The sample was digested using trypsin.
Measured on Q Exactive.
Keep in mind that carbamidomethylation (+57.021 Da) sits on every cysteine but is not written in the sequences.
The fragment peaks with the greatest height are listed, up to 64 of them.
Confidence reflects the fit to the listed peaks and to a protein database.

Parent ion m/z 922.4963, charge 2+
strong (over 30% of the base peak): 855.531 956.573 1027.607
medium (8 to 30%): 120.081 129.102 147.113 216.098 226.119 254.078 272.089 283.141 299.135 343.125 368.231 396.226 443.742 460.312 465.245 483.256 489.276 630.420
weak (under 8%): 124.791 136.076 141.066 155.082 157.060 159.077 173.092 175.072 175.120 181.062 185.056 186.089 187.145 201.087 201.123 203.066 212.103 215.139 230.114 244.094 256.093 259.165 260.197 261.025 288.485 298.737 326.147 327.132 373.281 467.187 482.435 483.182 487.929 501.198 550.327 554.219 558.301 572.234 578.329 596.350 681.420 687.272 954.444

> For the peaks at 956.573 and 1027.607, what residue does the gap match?
The peaks are 71.034 apart, matching alanine (A) with residue mass 71.037.

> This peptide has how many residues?
Residues: 19.

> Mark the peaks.
y(1) = 147.113 | y(2) = 260.197 | y(3) = 373.281 | y(4) = 460.312 | y(6) = 630.420 | y(8) = 855.531 | y(9) = 956.573 | y(10) = 1027.607 | b(2) = 203.066 | y(1)-H2O = 129.102 | b(2)-H2O = 185.056 | b(3)-H2O = 272.089 | b(4)-H2O = 343.125 | b(6)-H2O = 501.198 | b(7)-H2O = 572.234 | a(2) = 175.072 | internal SA-H2O = 141.066 | internal TA-H2O = 155.082 | internal SA = 159.077 | internal TA = 173.092 | internal AN = 186.089 | internal LS = 201.123 | internal AGT-H2O = 212.103 | internal SAG = 216.098 | internal PQ = 226.119 | internal AGT = 230.114 | internal PQG = 283.141 | internal PQGL = 396.226 | internal PQGLS = 483.256

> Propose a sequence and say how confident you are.
DSSAGTANLATPQGLSLLK (prob. 99%)